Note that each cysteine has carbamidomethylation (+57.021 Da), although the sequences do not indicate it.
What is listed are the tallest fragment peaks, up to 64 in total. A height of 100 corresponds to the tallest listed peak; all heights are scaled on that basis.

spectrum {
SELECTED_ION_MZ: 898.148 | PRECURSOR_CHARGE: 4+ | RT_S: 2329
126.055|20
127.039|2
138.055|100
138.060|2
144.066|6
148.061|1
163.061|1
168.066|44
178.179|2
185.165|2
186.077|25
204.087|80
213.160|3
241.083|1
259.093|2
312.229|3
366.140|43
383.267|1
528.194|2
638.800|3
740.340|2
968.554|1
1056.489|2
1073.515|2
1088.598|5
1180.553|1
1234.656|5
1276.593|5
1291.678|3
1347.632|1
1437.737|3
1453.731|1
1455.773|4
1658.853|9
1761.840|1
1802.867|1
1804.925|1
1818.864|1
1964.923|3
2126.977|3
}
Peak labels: {"1073.515": "y(10)", "213.160": "b(2)", "312.229": "b(3)", "383.267": "b(4)", "1056.489": "y(10)-NH3", "1291.678": "b(13)-H2O", "185.165": "a(2)", "138.055": "HexNAc fragment", "144.066": "HexNAc fragment", "168.066": "HexNAc-2H2O", "186.077": "HexNAc-H2O", "204.087": "HexNAc", "366.140": "HexHexNAc", "528.194": "Hex2HexNAc", "1455.773": "Y0", "1658.853": "Y1", "1804.925": "Y1+Fuc", "241.083": "internal EE-H2O", "259.093": "internal EE"}
Peptide call: VLVAPPSEEANTTK plus an N-glycan near 2134 Da; its composition is open
Probability: 0.90

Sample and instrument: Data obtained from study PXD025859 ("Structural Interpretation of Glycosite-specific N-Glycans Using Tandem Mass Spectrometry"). Sample conditions: organism: Mus musculus; material: brain; treatment: sialidase. Peptides were generated by digestion with trypsin. Instrument used: Orbitrap Fusion Lumos. Fragmentation used: HCD.